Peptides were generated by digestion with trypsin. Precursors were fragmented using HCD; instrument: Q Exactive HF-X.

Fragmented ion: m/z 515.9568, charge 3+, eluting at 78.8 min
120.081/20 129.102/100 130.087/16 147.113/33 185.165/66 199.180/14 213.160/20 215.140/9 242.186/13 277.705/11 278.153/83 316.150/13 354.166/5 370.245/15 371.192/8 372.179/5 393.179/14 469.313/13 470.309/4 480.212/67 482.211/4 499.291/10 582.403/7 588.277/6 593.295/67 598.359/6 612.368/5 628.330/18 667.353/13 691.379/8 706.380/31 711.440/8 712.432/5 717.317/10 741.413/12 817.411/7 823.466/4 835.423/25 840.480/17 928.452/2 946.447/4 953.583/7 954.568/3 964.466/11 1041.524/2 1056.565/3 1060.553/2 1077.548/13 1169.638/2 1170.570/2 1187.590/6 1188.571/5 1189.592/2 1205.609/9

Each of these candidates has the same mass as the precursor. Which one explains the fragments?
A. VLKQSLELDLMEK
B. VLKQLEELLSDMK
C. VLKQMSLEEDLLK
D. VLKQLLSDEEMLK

Best fit: B
Matched b and y ions by option: 6 for A, 16 for B, 6 for C and 8 for D.

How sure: secure
Fragment ions:
y1-H2O	129.102
y1-NH3	130.087
y1	147.113
a2	185.165
b2	213.160
int(LK)	242.186
y2	278.153
int(LSD)	316.150
int(LEE-H2O)	354.166
int(LKQ)	370.245
int(QLE)	371.192
int(LEE)	372.179
y3	393.179
b4	469.313
y4	480.212
b5	582.403
y5	593.295
y11^2	667.353
b12-H2O^2	691.379
y6	706.380
b6	711.440
y7-H2O	817.411
y7	835.423
b7	840.480
y8-H2O	946.447
y8	964.466
y9	1077.548
y10-H2O	1187.590
y10-NH3	1188.571
y10	1205.609